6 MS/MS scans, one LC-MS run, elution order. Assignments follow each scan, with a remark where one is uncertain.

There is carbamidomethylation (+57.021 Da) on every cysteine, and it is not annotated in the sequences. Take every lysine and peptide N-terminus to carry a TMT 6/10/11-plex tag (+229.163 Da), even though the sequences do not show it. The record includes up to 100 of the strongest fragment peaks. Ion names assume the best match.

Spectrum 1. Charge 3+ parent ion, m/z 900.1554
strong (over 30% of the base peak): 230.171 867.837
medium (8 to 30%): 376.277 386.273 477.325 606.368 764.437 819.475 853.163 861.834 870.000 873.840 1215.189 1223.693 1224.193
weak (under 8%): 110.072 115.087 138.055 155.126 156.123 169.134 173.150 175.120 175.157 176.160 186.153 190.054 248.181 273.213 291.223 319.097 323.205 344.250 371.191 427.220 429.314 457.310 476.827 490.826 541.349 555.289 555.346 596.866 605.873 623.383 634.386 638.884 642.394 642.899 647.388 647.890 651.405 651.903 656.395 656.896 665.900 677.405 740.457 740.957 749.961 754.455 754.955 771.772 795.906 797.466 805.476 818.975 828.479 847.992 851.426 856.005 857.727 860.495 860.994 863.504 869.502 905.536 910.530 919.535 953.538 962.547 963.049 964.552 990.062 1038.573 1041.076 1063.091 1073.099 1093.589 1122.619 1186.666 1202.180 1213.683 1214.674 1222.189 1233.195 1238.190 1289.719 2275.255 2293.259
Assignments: 230.17 tag ion, 764.44 y5, 477.33 y2, 376.28 y1, 606.37 y3, 386.27 b1, 677.41 y4, 964.55 y7, 457.31 b2, 1289.72 y10, 863.50 y6, 1093.59 y8, 818.98 b11-H3PO4++, 754.96 b10-H3PO4++ M+1, 656.90 b8-H3PO4++ M+1, 656.40 b8-H3PO4++, 623.38 b4-H3PO4, 555.35 b6-H3PO4++, 754.46 b10-H3PO4++, 429.31 a2, 605.87 b7-H3PO4++, 869.50 b12-H3PO4++, 427.22 internal-TPVE, 962.55 b14-H3PO4++, 490.83 b5-H3PO4++
Plausible peptides:
  RAPS[+79.9663]KETTPVETVSAETK (confidence 0.90)
Formula: C105[13C]12H200N26[15N]3O40P
Bond coverage: 11 of 17
Protein match: Centrosomal protein of 170 kDa protein B (Cep170b, Q80U49)

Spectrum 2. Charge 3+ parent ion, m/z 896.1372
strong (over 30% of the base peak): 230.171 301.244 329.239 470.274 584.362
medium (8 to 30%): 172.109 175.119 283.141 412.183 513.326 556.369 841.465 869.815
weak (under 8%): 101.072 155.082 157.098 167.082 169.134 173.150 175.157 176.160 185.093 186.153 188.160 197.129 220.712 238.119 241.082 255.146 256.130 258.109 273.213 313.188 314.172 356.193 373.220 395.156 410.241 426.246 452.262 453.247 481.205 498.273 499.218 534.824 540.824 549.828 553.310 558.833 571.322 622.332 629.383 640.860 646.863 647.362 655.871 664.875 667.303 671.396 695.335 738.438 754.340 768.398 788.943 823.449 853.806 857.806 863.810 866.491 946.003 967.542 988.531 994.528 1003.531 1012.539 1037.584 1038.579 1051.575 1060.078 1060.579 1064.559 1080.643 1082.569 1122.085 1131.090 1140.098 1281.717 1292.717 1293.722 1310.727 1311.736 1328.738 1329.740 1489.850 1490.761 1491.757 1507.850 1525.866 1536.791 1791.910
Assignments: 470.27 y4, 230.17 tag ion, 329.24 b1, 301.24 a1, 584.36 b4, 283.14 internal-PGQ, 175.12 y1, 412.18 internal-PGQE, 513.33 b3, 556.37 a4, 169.13 internal-PV-CO, 1311.74 y10-H2O M+1, 238.12 internal-PSA-H2O, 453.25 y4-NH3, 101.07 imm. Q, 655.87 y10-H2O++, 167.08 internal-PS-H2O, 1310.73 y10-H2O, 1329.74 y10 M+1, 452.26 y4-H2O, 558.83 y8++, 738.44 b6, 256.13 internal-PSA, 185.09 internal-PS, 1328.74 y10, 553.31 y5-H2O, 664.88 y10++, 549.83 y8-H2O++, 155.08 internal-PG, 373.22 y3, 866.49 b7, 356.19 y3-NH3, 157.10 internal-PS-CO, 258.11 internal-QE, 1060.08 b17-H3PO4++, 1064.56 b9-H3PO4, 671.40 internal-PDTK, 197.13 internal-PV, 571.32 y5
Plausible peptides:
  VPSAPGQES[+79.9663]PVPDTKSTPPTR (confidence 0.45)
  VPSAPGQESPVPDTKS[+79.9663]TPPTR (confidence 0.25)
  VPSAPGQESPVPDT[+79.9663]KSTPPTR (confidence 0.20)
  VPSAPGQESPVPDTKST[+79.9663]PPTR (confidence 0.10)
Protein match: Microtubule-associated protein 1A (Map1a, Q9QYR6)

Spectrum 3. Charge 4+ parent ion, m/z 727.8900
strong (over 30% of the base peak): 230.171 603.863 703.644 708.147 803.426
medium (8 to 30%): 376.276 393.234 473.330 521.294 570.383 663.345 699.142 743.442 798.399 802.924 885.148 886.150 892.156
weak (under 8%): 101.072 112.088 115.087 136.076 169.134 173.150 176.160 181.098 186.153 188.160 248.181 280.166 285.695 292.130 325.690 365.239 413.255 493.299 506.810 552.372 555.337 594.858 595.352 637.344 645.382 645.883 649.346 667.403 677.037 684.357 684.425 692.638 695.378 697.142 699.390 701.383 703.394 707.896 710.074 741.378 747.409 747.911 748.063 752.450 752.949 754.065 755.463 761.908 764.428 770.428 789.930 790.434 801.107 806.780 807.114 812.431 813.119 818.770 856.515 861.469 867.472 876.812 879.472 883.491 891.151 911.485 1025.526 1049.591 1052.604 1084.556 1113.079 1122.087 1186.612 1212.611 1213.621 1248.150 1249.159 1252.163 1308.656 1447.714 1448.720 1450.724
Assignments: 603.86 y9++, 230.17 tag ion, 803.43 b13-H3PO4++ M+1, 802.92 b13-H3PO4++, 570.38 y3, 473.33 y2, 376.28 y1, 663.35 b10++, 521.29 b2, 798.40 b5, 743.44 y12-H3PO4++, 393.23 b1, 136.08 imm. Y, 595.35 y9-NH3++, 703.39 prec-H3PO4++++, 285.70 y3++, 365.24 a1, 861.47 y13-H2O++, 911.49 b6, 684.36 b3, 112.09 imm. R-NH3, 741.38 b4, 555.34 y8++, 101.07 imm. Q, 594.86 y9-H2O++, 493.30 a2, 645.88 y10-H3PO4++ M+1, 883.49 a6, 637.34 internal-PPRTAN, 755.46 y5, 1025.53 b7, 684.43 y4, 506.81 y7++, 856.52 y6, 645.38 y10-H3PO4++, 1308.66 b10-NH3, 667.40 y4-NH3, 552.37 y3-H2O
Plausible peptides:
  YQYGGLNSGRPVT[+79.9663]PPRTANPPK (confidence 0.99)
Formula: C121[13C]8H205N34[15N]2O38P
Bond coverage: 17 of 21
Protein match: Serine/threonine-protein phosphatase PP1-beta catalytic subunit (Ppp1cb, P62141)

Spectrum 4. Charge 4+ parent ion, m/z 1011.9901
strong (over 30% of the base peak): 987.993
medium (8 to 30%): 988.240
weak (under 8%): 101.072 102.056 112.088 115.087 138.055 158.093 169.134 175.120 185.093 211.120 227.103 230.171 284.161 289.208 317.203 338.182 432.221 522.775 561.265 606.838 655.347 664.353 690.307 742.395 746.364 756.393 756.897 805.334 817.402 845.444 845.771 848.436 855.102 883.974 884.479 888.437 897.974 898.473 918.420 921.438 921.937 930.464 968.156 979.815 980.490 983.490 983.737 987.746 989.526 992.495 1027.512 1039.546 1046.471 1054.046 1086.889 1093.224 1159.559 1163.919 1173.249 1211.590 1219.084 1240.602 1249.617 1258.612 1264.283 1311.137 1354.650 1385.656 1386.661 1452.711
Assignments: 175.12 y1, 690.31 y5, 522.78 b11++, 230.17 tag ion, 1386.66 y11 M+1, 1385.66 y11, 921.94 y15++ M+1, 112.09 imm. R-NH3, 921.44 y15++, 432.22 y3, 746.36 b8, 561.27 y4, 898.47 b19++ M+1, 1027.51 b11-NH3, 756.90 b16++ M+1, 1159.56 y9, 756.39 b16++, 848.44 b18++, 664.35 b14++, 317.20 b1, 158.09 y1-NH3, 655.35 b14-H2O++, 817.40 b9, 101.07 imm. Q, 805.33 y6, 918.42 y7, 289.21 a1, 1046.47 y8, 888.44 b10, 102.06 imm. E, 897.97 b19++
Plausible peptides:
  SGGGSGGGAARPVSPSPSVLS[+79.9663]EGRNEPELQLDEEQER (confidence 0.85)
  SGGGSGGGAARPVS[+79.9663]PSPSVLSEGRNEPELQLDEEQER (confidence 0.05)
  SGGGSGGGAARPVSPSPS[+79.9663]VLSEGRNEPELQLDEEQER (confidence 0.05)
Formula: C160[13C]4H268N50[15N]O66P
Bond coverage: 19 of 36
Protein match: Calcium-dependent secretion activator 2 (Cadps2, Q8BYR5)

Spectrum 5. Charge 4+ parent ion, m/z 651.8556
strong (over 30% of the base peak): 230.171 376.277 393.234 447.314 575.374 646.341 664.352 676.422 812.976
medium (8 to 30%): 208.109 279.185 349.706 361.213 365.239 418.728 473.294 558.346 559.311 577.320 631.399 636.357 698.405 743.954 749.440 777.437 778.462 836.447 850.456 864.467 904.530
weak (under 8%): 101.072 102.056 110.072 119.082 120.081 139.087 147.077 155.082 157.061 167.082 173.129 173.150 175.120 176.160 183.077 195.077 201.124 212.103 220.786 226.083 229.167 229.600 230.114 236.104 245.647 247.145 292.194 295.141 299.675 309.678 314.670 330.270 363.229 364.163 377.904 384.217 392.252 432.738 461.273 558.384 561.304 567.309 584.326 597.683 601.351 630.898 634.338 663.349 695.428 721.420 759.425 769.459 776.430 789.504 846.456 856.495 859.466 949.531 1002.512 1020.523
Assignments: 664.35 b4, 230.17 tag ion, 447.31 y2, 393.23 b1, 376.28 y1, 646.34 b4-H2O, 575.37 y3, 676.42 y4, 743.95 y9++, 777.44 b5, 577.32 b3, 636.36 a4, 864.47 b6, 558.35 y3-NH3, 365.24 a1, 559.31 b3-H2O, 749.44 a5, 778.46 y10-H3PO4++, 473.29 internal-KD, 631.40 y7++, 698.41 internal-PQKD, 904.53 y6, 201.12 internal-SI, 695.43 y8++, 101.07 imm. Q, 789.50 y5, 173.13 internal-SI-CO, 759.43 b5-H2O, 601.35 internal-QKD, 1020.52 b8-H3PO4, 846.46 b6-H2O, 230.11 internal-TQ, 859.47 b12-H3PO4++, 212.10 internal-TQ-H2O
Plausible peptides:
  YPSSISSS[+79.9663]PQKDLTQAK (confidence 0.95)
Formula: C103[13C]12H190N24[15N]3O38P
Bond coverage: 14 of 16

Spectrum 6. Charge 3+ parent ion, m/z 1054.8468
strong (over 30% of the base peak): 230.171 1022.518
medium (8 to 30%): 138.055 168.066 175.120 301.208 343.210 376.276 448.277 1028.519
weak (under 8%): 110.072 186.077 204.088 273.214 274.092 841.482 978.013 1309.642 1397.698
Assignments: 230.17 tag ion, 301.21 b1, 448.28 b2, 175.12 y1, 343.21 y3, 273.21 a1, 1397.70 y15, 978.01 y18++, 841.48 y9
Plausible peptides:
  AFYGS[+79.9663]EEDEAKGPGSEEAATAALPAR (confidence 0.60)
  AFY[+79.9663]GSEEDEAKGPGSEEAATAALPAR (confidence 0.25)
Protein match: AP-3 complex subunit beta-2 (Ap3b2, Q9JME5)

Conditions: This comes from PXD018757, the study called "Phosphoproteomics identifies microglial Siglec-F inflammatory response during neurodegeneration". The sample is from Mus musculus. Phosphoproteomics of mouse models of neurodegeneration (CK-p25, 5XFAD, Tau P301S) in hippocampus and cortex, compared with wild-type or control mice. TMT-multiplexed peptides were enriched for phosphotyrosine, MAPK/CDK substrate motifs or global phosphopeptides. Recorded for this sample: method: TMT labelled, phosphopeptide enrichment, LC-MS/MS. Digested with trypsin. MS2 fragmentation method: HCD.